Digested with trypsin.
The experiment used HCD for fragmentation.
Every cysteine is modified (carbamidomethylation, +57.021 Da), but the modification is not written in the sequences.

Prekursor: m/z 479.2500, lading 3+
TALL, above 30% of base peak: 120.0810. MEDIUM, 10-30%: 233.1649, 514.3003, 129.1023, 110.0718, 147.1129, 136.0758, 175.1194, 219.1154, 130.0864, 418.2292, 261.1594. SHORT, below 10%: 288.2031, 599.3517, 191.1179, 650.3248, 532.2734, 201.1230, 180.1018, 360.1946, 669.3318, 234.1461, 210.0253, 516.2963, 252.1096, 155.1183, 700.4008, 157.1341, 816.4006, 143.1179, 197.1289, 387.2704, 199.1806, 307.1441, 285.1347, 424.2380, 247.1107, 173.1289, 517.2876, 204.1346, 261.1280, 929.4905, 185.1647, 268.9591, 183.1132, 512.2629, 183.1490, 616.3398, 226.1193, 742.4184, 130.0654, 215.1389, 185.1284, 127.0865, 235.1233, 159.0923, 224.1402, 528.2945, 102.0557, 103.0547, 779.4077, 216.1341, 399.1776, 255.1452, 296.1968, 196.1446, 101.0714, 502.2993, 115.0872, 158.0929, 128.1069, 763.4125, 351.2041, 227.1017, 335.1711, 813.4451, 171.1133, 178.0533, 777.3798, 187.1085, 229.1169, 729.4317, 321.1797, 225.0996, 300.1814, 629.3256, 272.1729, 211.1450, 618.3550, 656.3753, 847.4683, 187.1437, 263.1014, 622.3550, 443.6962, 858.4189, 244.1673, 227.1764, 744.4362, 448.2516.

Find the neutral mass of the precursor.
Take the m/z, subtract 1.00728, multiply what remains by 3, and you get 1434.728 Da.

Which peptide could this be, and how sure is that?
FLM[Oxidation]VLFHNPSSK
ID confidence: near certain, 99%
Competing matches: n/a

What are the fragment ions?
110.0718 imm H
120.0810 imm F
129.1023 y1-H2O
130.0864 y1-NH3
147.1129 y1
216.1341 y2-H2O
233.1649 a2
234.1461 y2
261.1594 b2
321.1797 y3
335.1711 y6²⁺
360.1946 LM[Oxidation]V internal
399.1776 FHN internal
418.2292 y4
512.2629 LFHN internal
532.2734 y5
669.3318 y6
816.4006 y7
929.4905 y8